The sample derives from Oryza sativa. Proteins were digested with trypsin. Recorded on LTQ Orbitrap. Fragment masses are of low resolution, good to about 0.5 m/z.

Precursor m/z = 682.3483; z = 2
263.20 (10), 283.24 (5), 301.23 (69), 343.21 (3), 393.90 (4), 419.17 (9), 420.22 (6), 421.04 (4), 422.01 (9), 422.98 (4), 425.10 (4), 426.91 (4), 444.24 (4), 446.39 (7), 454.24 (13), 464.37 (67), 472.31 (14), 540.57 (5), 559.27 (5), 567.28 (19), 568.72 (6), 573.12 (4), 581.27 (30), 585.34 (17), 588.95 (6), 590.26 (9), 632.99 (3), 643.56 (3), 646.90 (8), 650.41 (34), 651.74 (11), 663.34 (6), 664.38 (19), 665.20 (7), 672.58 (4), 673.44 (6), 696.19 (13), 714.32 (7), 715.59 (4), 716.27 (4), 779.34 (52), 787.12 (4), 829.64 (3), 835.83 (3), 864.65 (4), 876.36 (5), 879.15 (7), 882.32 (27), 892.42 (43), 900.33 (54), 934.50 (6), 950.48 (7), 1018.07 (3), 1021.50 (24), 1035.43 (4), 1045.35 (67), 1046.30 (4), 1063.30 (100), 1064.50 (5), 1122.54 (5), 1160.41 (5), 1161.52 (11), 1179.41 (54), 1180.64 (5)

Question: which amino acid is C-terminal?
Lysine, written K.

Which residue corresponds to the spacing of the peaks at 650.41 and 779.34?
Delta = 128.93; match: glutamate (E) (residue mass 129.04).

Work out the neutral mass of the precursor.
First m/z − 1.00728, then × 2: 1362.682 Da.

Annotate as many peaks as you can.
ion	m/z
y3-H2O	283.24
y3	301.23
b4	343.21
a5	444.24
b5-H2O	454.24
y4	464.37
b5	472.31
b6-H2O	567.28
y10-H2O 2+	581.27
b6	585.34
y10 2+	590.26
y11 2+	646.90
y5	650.41
parent-H2O 2+	673.44
b7-H2O	696.19
b7	714.32
y6	779.34
b8-H2O	882.32
y7	892.42
b8	900.33
y8	1021.50
b9-H2O	1045.35
b9-H2O M+1	1046.30
b9	1063.30
b9 M+1	1064.50
y9	1122.54
b10	1160.41
y10-H2O	1161.52
y10	1179.41

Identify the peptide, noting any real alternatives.
AIGTEIEWYPGK - secure

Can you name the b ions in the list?
b4, b5, b6, b7, b8, b9 and b10.

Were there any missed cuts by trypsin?
None.

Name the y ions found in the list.
y3, y4, y5, y6, y7, y8, y9, y10 and y11.

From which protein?
Nucleosome assembly protein 1;1 (NAP1;1, Q5VND6), residues 211 to 222.